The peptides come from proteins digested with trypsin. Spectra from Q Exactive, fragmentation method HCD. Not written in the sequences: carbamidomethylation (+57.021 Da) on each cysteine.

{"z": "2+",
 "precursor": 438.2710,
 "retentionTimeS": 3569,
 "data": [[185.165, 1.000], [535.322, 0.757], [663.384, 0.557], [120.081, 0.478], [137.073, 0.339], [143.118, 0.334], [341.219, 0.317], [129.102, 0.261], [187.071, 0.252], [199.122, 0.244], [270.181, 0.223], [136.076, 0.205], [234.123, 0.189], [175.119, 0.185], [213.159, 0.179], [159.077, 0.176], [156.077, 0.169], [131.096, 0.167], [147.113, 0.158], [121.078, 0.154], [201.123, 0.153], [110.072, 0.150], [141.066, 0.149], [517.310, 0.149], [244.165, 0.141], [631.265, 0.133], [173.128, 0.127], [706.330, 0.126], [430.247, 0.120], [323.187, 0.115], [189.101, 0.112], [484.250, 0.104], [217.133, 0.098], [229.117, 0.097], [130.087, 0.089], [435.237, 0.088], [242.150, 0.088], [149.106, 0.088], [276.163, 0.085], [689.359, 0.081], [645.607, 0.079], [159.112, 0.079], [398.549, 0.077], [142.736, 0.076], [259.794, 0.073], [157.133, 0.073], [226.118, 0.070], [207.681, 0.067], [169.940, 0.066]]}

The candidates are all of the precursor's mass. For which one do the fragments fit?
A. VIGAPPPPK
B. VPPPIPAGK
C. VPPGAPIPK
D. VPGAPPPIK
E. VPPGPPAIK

Selected: A, VIGAPPPPK.

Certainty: 0.99
Ion assignments:
m/z 129.102: y1-H2O
m/z 130.087: y1-NH3
m/z 147.113: y1
m/z 185.165: a2
m/z 213.159: b2
m/z 226.118: GAP internal
m/z 242.150: IGA internal
m/z 244.165: y2
m/z 270.181: b3
m/z 341.219: b4
m/z 517.310: b6-H2O
m/z 535.322: b6
m/z 663.384: y7